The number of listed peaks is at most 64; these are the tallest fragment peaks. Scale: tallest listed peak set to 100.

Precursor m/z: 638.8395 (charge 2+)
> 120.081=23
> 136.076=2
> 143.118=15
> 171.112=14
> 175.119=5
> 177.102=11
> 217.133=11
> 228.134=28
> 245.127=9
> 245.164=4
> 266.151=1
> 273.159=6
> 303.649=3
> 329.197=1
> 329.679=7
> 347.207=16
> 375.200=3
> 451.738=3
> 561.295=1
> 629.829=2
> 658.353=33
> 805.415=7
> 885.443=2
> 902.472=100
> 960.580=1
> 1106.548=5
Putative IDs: {"GLGFPFPSVAER": "99%"}
Mods: none; Chemical formula: C60H89N15O16; Calculated mass: 1275.6612 Da; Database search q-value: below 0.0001; From protein: Luciferase-like monooxygenase (RAM_02925, A0A9R0NR31); Position in protein: 121-132; Precursor neutral mass: 1275.664 Da; Residues whose order the peaks leave open: G1-L2, S8-V9, A10-E11
Matched peaks: 120.081 -> imm(F) | 143.118 -> a2 | 171.112 -> b2 | 175.119 -> y1 | 217.133 -> internal-FP-CO | 228.134 -> b3 | 245.127 -> internal-FP | 329.679 -> y6 2+ | 347.207 -> a4 | 375.200 -> b4 | 451.738 -> y8 2+ | 561.295 -> y5 | 629.829 -> p-H2O 2+ | 658.353 -> y6 | 805.415 -> y7 | 885.443 -> y8-NH3 | 902.472 -> b9 | 1106.548 -> y10

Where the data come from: Derived from Amycolatopsis mediterranei S699. Sample details: material: cells. Enzymatic digestion was performed using trypsin. Run on Q Exactive.